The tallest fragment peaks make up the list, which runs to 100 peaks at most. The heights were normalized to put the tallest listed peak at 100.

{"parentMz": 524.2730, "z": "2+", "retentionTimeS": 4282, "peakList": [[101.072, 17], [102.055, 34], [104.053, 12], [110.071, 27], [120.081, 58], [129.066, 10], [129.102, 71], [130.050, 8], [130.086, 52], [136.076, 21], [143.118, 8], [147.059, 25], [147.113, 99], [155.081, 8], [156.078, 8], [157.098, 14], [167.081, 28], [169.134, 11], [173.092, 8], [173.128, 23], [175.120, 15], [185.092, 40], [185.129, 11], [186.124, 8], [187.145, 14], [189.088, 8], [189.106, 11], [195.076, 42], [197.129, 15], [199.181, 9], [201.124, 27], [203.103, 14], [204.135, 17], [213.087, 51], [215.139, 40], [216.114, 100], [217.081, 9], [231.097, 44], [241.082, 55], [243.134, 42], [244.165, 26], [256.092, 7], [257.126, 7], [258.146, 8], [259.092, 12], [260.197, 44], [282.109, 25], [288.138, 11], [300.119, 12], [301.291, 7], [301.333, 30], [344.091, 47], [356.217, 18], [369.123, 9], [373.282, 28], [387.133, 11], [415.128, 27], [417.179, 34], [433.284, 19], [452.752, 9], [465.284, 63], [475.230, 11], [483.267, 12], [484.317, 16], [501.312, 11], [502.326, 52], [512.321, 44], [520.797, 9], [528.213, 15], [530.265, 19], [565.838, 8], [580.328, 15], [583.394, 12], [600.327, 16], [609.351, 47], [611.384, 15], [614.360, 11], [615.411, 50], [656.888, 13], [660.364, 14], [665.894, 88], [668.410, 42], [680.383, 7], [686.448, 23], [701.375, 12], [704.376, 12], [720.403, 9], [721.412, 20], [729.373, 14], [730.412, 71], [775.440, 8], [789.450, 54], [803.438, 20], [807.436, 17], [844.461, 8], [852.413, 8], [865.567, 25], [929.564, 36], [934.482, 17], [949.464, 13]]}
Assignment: EECALEIIK
Confidence: 0.99
Not ruled out: none in contention
Modified residues: none; Monoisotopic mass: 1046.5318 Da; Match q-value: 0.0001; From protein: 11-beta-hydroxysteroid dehydrogenase 1 (Hsd11b1, P50172); Protein positions: 239-247; Organism: Mus musculus; Precursor neutral mass: 1046.531 Da
Fragment annotation: 147.11 [y(1)]; 260.20 [y(2)]; 373.28 [y(3)]; 502.33 [y(4)]; 615.41 [y(5)]; 686.45 [y(6)]; 789.45 [y(7)]; 259.09 [b(2)]; 129.10 [y(1)-H2O]; 130.09 [y(1)-NH3]; 484.32 [y(4)-H2O]; 241.08 [b(2)-H2O]; 344.09 [b(3)-H2O]; 415.13 [b(4)-H2O]; 528.21 [b(5)-H2O]; 102.06 [a(1)]; 231.10 [a(2)]; 288.14 [int. CAL]; 356.22 [int. LEI]; 417.18 [int. ECAL]

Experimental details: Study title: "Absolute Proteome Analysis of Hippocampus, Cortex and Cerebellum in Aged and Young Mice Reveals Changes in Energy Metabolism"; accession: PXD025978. Sampled organism(s): Mus musculus. Sample details: strain: C57BL/10J; extract: SDS lysate, MED FASP LysC and trypsin digest. Protein digestion was performed with trypsin. Peptides were fragmented with HCD and the spectra were recorded on Q Exactive HF.